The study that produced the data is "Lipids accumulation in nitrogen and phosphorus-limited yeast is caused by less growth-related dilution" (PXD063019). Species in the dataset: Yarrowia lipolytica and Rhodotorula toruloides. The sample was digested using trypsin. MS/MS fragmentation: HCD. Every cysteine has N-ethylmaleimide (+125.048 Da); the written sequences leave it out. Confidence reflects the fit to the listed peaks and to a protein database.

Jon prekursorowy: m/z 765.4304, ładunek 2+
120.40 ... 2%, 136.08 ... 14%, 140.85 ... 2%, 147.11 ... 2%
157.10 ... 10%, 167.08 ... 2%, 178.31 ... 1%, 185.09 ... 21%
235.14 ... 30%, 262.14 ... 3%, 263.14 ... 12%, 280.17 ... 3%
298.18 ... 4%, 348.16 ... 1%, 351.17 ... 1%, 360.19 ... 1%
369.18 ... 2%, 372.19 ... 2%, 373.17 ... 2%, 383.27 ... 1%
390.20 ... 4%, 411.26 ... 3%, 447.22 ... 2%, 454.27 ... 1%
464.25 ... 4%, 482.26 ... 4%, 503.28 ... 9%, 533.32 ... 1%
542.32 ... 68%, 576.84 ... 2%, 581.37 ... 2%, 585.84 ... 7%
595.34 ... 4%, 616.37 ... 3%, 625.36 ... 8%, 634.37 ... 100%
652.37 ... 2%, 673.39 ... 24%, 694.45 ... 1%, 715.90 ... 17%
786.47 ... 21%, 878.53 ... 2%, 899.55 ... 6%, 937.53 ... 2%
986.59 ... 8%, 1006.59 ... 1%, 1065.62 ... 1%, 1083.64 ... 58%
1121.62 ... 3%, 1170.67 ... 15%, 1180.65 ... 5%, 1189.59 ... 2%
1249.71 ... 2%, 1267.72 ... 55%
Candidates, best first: {"VYPSPSIIGIIQDK": "99%"}
Modified residues: none
Calculated monoisotopic mass: 1528.8501 Da
Explained intensity: 95%
Stretches of unproven order: none
Matched peaks: immonium Y = 136.08 | y1 = 147.11 | internal-PS-CO = 157.10 | internal-PS-H2O = 167.08 | internal-PS = 185.09 | a2 = 235.14 | y2 = 262.14 | b2 = 263.14 | internal-PSI-H2O = 280.17 | internal-PSI = 298.18 | internal-YPS = 348.16 | b3 = 360.19 | internal-PSPS = 369.18 | y3-H2O = 372.19 | y3-NH3 = 373.17 | y3 = 390.20 | internal-PSII = 411.26 | b4 = 447.22 | internal-PSPSI = 482.26 | y4 = 503.28 | y10-H2O(2+) = 533.32 | y10(2+) = 542.32 | y11-H2O(2+) = 576.84 | internal-PSIIGI = 581.37 | y11(2+) = 585.84 | internal-PSPSII = 595.34 | y5 = 616.37 | y12-H2O(2+) = 625.36 | y12(2+) = 634.37 | y6 = 673.39 | y13(2+) = 715.90 | y7 = 786.47 | y8 = 899.55 | y9 = 986.59 | y10-H2O = 1065.62 | y10 = 1083.64 | y11 = 1170.67 | y12-H2O = 1249.71 | y12 = 1267.72